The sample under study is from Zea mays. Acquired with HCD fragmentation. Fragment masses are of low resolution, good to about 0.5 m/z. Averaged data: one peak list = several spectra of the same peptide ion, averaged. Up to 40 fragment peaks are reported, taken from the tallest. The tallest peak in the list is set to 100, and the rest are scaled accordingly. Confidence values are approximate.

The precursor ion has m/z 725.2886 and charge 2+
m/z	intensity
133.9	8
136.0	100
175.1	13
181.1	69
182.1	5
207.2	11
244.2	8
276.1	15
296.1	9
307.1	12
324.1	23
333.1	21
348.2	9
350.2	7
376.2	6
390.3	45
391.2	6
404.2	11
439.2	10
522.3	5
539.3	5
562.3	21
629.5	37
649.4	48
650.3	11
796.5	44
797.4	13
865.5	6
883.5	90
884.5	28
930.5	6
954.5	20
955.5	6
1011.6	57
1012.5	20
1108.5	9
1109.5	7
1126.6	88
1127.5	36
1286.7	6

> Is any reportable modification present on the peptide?
Yes. Modification list: carbamidomethylation on C2.

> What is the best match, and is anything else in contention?
YC(+57.02)DGASFSGDSQR
Confidence: 99%
Close rivals: none in contention

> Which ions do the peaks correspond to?
- y1, 175.1
- y3, 390.3
- y5, 562.3
- y6, 649.4
- y7, 796.5
- y8, 883.5
- y9, 954.5
- y10, 1011.6
- y11, 1126.6
- y12, 1286.7
- b2, 324.1
- b3, 439.2
- y8-H2O, 865.5
- y11-H2O, 1108.5
- b2-NH3, 307.1
- a2, 296.1
- a5, 539.3
- y3 iso1, 391.2
- y6 iso1, 650.3
- y7 iso1, 797.4
- y8 iso1, 884.5
- y9 iso1, 955.5
- y10 iso1, 1012.5
- y11 iso1, 1127.5

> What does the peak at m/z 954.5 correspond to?
The ion observed at m/z 954.5 is y9. It represents the last 9 residues (ASFSGDSQR), charge 1+.